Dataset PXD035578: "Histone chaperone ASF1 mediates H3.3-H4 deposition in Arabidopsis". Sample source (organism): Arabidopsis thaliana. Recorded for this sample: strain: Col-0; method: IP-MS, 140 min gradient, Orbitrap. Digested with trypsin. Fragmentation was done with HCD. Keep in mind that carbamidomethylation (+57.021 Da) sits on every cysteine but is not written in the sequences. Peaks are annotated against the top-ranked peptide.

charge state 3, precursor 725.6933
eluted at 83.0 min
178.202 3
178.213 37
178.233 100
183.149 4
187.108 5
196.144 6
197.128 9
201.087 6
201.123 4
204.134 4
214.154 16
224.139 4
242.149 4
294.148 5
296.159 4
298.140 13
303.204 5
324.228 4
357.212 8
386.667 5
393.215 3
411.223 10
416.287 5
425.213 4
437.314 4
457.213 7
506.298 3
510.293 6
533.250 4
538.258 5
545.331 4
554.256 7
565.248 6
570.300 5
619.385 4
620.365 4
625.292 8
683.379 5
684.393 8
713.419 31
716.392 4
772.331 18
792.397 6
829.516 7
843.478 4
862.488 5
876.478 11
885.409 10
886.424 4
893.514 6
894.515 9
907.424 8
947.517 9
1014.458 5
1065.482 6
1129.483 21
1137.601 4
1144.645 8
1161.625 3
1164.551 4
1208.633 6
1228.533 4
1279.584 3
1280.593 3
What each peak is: y2 +GK = 204.13 | y3 +V = 303.20 | y4 +I = 416.29 | y5 +E = 545.33 | y7 +PA = 713.42 | y7++ = 357.21 | y8 +Y = 876.48 | y9 +A = 947.52 | y11 +DV = 1161.63 | b4 = 425.21 | b5 +E = 554.26 | b6 +A = 625.29 | b7 +M(ox) = 772.33 | b7++ = 386.67 | b8 +L = 885.41 | b9 +E = 1014.46 | b10 +D = 1129.48 | b10++ = 565.25 | b11 +V = 1228.53 | y2-NH3 = 187.11 | b10-CH4SO = 1065.48 | b11-CH4SO = 1164.55 | int. PAE = 298.14 | int. PAEI = 411.22 | int. PAEIV = 510.29
Proposed peptides: {"TSVHEAM(ox)LEDVAYPAEIVGK": "very strong, 99%"}
Calculated mass: 2174.0565 Da; Share of listed intensity explained: 39%; Bond coverage: 14 of 19; Source protein: Small ribosomal subunit protein eS7y (RPS7B, Q9M885); Location: 120-139; Species: Arabidopsis thaliana; Neutral mass: 2174.058 Da; Stretches of unproven order: T1-H4, P14-A15, G19-K20